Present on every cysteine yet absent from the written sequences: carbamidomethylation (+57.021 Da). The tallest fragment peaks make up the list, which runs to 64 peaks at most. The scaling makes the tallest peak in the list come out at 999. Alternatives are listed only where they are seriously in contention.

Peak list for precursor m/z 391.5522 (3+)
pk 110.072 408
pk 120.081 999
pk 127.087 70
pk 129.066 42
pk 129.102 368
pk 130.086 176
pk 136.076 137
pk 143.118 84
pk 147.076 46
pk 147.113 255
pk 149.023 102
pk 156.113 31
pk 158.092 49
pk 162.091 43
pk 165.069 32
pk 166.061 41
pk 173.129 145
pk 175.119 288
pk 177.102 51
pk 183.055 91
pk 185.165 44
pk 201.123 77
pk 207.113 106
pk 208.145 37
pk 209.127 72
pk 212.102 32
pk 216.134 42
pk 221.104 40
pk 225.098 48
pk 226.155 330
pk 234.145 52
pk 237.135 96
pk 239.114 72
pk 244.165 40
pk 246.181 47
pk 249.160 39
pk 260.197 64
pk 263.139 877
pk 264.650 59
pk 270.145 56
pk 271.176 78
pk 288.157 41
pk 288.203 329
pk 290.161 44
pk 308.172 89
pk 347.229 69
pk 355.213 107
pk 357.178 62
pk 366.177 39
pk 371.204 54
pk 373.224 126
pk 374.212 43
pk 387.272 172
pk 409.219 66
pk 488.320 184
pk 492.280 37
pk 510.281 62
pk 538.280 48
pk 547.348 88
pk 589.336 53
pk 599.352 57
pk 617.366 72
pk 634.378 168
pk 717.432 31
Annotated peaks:
175.12 → y(1)+
288.20 → y(2)+
387.27 → y(3)+
488.32 → y(4)+
617.37 → y(5)+
308.17 → b(3)+
409.22 → b(4)+
158.09 → y(1)-NH3+
271.18 → y(2)-NH3+
599.35 → y(5)-H2O+
290.16 → b(3)-H2O+
538.28 → b(5)-H2O+
143.12 → a(2)+
110.07 → imm(H)
120.08 → imm(F)
Top candidate: AVHTFETVLR
Confidence in the match: 0.99
Chemical formula: C53H85N15O15
Error: -0.2 ppm
Intensity explained: 38%
Backbone bonds with an ion: 7 of 9
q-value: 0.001
Observed mass: 1171.635 Da
Cleavage: one end was not made by the enzyme

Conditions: Organisms in this study: Spodoptera frugiperda and Trichoplusia ni. Sample details: strain: Sf21; material: cells; extract: tryptic peptides, high pH reversed-phase prefractionated; method: MaxQuant Andromeda peak list, HCD FTMS. Peptides were generated by digestion with trypsin. Where isotope peaks gave a fragment's charge, it was converted to its singly charged m/z.